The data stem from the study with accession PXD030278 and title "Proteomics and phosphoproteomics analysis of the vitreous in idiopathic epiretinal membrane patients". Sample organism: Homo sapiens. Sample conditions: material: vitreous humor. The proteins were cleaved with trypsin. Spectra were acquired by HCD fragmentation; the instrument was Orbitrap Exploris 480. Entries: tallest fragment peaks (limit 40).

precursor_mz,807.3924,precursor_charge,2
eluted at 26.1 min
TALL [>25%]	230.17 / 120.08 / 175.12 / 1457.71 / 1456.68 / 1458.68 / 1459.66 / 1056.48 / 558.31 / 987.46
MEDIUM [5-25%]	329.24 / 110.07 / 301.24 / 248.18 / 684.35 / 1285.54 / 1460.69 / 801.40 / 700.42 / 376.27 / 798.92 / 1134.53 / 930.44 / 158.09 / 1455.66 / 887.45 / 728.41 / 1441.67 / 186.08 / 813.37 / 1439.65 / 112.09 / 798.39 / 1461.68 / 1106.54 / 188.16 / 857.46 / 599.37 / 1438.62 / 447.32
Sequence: (+229.16)-VNDNEEGFFSAR (confidence 99%)
Mods: a TMT 6/10/11-plex tag on the N-terminus | Formula: C67[13C]4H105N18[15N]O24 | Calculated mass: 1612.7684 Da | Precursor mass error: +1.1 ppm | Bond coverage: 7 of 11 | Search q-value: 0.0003 | From protein: Fibrinogen beta chain (FGB, P02675) | Location: 33-44 | Order taken from the database: N2-D3, N4-E5, F9-A11
Assignments: intact tag = 230.17, imm. F = 120.08, y1+ = 175.12, y9+ = 1056.48, b3+ = 558.31, b7+ = 987.46, b1+ = 329.24, a1+ = 301.24, y6+ = 684.35, y11+ = 1285.54, b5+ = 801.40, b8+ = 1134.53, b6+ = 930.44, y1-NH3+ = 158.09, b11+ = 1439.65, imm. R-NH3 = 112.09, precursor-H2O++ = 798.39